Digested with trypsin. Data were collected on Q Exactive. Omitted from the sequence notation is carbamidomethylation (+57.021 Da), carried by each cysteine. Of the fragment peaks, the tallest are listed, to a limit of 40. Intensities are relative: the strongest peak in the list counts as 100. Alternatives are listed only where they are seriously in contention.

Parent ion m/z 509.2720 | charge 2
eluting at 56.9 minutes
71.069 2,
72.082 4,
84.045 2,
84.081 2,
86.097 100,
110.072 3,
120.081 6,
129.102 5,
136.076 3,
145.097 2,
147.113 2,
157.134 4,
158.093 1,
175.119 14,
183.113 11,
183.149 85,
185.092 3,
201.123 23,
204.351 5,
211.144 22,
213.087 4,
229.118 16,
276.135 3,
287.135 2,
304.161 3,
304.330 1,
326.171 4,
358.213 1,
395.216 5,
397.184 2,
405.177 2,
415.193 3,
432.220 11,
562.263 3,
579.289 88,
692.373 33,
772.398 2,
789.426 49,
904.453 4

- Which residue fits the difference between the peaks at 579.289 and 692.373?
  Gap of 113.084 observed, consistent with residue mass 113.084 for leucine or isoleucine (L/I).

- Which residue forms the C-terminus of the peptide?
  Arginine, i.e. R.

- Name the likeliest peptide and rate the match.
  IDPIFQER
Estimated confidence: 99%

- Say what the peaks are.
  84.045 is imm E-H2O, 86.097 is imm L/I, 120.081 is imm F, 158.093 is y1-NH3, 175.119 is y1, 183.149 is int PI-CO, 185.092 is int DP-CO, 201.123 is a2, 211.144 is int PI, 213.087 is int DP, 229.118 is b2, 276.135 is int FQ, 287.135 is y2-NH3, 304.161 is y2, 326.171 is b3, 358.213 is int PIF, 395.216 is y6^2, 405.177 is int FQE, 415.193 is y3-NH3, 432.220 is y3, 562.263 is y4-NH3, 579.289 is y4, 692.373 is y5, 772.398 is y6-NH3, 789.426 is y6, 904.453 is y7

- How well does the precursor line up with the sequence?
  The m/z calculates to 509.2718, so the error is +0.3 ppm.

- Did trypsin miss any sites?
  No missed cleavages.

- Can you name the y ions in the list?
  y1, y2, y3, y4, y5, y6 and y7.